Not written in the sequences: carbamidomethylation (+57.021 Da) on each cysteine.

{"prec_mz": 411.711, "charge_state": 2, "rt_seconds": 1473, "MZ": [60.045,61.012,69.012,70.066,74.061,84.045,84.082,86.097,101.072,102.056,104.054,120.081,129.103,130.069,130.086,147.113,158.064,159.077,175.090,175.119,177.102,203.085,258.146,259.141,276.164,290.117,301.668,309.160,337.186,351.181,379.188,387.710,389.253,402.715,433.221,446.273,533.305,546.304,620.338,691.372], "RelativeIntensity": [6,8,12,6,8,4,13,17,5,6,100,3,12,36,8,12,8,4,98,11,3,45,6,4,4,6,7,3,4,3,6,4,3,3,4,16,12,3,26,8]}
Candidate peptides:
#1 MASSGLTR, probability 99%
Modifications: none
Explained intensity: 70%
Cleavages seen: 7 of 7
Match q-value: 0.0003
Species: Mus musculus
Precursor neutral mass: 821.407 Da
Peak identities: immonium S = 60.045; immonium T = 74.061; immonium L/I = 86.097; immonium M = 104.054; internal AS = 159.077; a2 = 175.090; y1 = 175.119; b2 = 203.085; internal SGL = 258.146; y2-NH3 = 259.141; y2 = 276.164; b3 = 290.117; y6-H2O++ = 301.668; y7-H2O++ = 337.186; y3 = 389.253; y4 = 446.273; y5 = 533.305; y6 = 620.338; y7 = 691.372

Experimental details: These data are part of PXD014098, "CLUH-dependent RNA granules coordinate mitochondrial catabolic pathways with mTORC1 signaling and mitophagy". Origin (species): Mus musculus. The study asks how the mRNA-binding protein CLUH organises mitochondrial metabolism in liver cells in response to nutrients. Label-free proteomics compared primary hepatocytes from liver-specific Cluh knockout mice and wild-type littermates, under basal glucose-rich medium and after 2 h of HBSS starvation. The enzyme used for digestion was trypsin. Instrument = Q Exactive; fragmentation = HCD.